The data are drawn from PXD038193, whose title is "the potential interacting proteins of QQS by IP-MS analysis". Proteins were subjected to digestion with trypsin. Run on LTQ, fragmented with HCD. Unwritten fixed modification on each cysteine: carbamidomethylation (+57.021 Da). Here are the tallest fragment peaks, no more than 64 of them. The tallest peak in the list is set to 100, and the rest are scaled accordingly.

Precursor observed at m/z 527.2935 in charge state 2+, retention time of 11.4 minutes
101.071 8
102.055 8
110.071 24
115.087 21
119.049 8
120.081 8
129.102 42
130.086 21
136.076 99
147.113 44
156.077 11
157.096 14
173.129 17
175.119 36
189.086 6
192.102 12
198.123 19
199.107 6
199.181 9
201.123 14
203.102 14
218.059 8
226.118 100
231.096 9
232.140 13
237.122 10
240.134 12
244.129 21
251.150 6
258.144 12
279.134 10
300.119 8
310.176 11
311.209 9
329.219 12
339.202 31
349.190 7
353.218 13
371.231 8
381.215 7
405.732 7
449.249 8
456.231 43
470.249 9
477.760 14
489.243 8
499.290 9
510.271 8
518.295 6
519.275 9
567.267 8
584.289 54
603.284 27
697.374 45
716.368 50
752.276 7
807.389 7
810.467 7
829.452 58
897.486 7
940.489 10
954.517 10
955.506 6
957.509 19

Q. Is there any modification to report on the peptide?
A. None.

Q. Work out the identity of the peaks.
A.
m/z 175.12: y1
m/z 456.23: y4
m/z 584.29: y5
m/z 697.37: y6
m/z 349.19: y6^2
m/z 405.73: y7^2
m/z 897.49: y8
m/z 449.25: y8^2
m/z 954.52: y9
m/z 477.76: y9^2
m/z 157.10: b2
m/z 244.13: b3
m/z 567.27: y5-NH3
m/z 226.12: b3-H2O
m/z 339.20: b4-H2O
m/z 129.10: a2
m/z 173.13: int SL-CO
m/z 201.12: int SL
m/z 240.13: int GSL-H2O
m/z 258.14: int GSL
m/z 371.23: int GSLL
m/z 101.07: Imm-Q
m/z 110.07: Imm-H

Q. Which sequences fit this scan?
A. VGSLLQGSHR
Confidence in the match: secure

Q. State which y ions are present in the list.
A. y1, y4, y5, y6, y7, y8 and y9.